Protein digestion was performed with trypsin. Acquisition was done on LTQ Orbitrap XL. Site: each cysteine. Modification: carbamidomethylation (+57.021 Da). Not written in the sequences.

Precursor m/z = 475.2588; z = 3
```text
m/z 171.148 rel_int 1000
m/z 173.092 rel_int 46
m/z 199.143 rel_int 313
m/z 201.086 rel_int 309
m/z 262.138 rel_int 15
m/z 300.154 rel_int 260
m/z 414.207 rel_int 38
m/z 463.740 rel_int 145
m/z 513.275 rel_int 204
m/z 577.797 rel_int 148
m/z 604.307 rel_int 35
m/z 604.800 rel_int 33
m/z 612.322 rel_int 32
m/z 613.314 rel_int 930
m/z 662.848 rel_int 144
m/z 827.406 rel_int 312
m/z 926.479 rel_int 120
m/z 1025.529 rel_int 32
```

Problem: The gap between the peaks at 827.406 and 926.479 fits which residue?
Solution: They sit 99.073 apart, and that matches valine (V) (residue mass 99.068).

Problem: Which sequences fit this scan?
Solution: VVAEVVSQGRHDK
Est. probability: 99%

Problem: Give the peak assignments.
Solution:
171.148: a2
173.092: internal-AE-CO
199.143: b2
201.086: internal-AE
262.138: y2
300.154: internal-VAE
414.207: y7++
463.740: y8++
513.275: y9++
577.797: y10++
604.307: y11-H2O++
604.800: y11-NH3++
612.322: y5
613.314: y11++
662.848: y12++
827.406: y7
926.479: y8